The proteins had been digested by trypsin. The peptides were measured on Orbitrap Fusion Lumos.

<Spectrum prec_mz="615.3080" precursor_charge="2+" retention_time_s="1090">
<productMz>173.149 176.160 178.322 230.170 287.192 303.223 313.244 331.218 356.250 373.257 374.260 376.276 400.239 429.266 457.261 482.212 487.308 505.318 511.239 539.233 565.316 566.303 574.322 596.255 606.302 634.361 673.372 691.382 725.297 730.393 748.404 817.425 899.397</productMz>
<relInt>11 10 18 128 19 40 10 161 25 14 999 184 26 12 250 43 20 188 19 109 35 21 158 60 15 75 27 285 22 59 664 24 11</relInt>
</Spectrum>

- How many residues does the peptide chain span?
  Peptide length = 7 residues.

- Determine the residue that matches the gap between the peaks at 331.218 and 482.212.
  Peak-to-peak difference 150.994; matches cysteine (C) with trioxidation, residue mass 150.994.

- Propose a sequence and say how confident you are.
  #1 (tmt)-TC(triox)GGEEK(tmt), 90%

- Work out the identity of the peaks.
  748.404 is y5, 691.382 is y4, 505.318 is y2, 376.276 is y1, 331.218 is b1, 230.170 is tag ion, 539.233 is b3, 634.361 is y3, 596.255 is b4, 730.393 is y5-H2O, 482.212 is b2, 303.223 is a1, 673.372 is y4-H2O, 725.297 is b5, 487.308 is y2-H2O, 511.239 is a3, 606.302 is precursor-H2O(2+), 899.397 is y6